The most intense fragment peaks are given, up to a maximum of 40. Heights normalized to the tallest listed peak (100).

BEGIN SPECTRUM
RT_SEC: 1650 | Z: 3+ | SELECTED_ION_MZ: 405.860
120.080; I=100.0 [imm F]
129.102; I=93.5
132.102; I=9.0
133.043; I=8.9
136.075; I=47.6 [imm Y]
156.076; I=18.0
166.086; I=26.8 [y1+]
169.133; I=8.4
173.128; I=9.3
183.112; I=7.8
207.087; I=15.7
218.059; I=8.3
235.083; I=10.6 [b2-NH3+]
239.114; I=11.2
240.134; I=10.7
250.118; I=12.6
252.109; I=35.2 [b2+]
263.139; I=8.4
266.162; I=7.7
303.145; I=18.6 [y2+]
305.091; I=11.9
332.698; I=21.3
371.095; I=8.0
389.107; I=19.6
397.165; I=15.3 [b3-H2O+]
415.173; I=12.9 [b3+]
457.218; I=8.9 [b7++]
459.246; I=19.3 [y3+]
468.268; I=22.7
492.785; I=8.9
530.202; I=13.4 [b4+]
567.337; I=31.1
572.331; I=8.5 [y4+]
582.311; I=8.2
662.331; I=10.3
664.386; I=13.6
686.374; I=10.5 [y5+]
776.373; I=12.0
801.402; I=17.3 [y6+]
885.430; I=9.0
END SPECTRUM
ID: HNYDNLRHF (firm, 99%)
Elemental formula: C54H74N18O15 | Intensity explained: 46% | Bonds covered: 7 of 8 | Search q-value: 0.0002 | Protein: Glutaminase kidney isoform, mitochondrial (GLS, O94925) | Residues the ladder does not order: H1-N2

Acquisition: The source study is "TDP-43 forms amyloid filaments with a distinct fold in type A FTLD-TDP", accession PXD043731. Sample organism: Homo sapiens. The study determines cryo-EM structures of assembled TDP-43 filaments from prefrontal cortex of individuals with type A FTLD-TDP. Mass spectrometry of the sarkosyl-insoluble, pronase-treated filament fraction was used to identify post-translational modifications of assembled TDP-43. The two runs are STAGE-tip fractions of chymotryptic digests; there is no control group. Proteolysis was carried out with chymotrypsin. Data were collected with HCD fragmentation on Orbitrap Eclipse.